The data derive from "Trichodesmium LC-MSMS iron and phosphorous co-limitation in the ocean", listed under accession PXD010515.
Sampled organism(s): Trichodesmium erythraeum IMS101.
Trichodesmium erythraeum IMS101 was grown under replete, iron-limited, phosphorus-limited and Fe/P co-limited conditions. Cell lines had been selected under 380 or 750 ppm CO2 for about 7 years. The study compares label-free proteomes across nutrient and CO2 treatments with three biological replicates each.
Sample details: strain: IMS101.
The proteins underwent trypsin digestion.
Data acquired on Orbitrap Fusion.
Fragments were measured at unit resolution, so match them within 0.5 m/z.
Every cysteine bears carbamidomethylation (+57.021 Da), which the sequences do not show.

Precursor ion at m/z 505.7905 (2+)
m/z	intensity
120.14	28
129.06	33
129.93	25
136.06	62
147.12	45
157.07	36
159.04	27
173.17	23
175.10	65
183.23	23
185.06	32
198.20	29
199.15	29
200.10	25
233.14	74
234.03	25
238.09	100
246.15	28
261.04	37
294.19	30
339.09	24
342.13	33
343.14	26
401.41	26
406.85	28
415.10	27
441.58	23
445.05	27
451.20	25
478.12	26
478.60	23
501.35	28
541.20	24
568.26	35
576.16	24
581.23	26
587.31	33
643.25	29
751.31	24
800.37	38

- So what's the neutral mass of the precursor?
  1009.566 Da, where the mass equals 2 times (m/z − 1.00728).

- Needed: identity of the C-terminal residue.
  Lysine, i.e. K.

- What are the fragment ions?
  y1-H2O at 129.06; imm Y at 136.06; y1 at 147.12; a2 at 233.14; y2 at 246.15; b2 at 261.04; y5 2+ at 294.19; y5 at 587.31

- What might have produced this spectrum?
  FIYPIMVK [firm]

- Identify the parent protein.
  Nucleoside recognition (Tery_2909, Q110J7), residues 77 to 84.

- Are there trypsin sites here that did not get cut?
  There are none.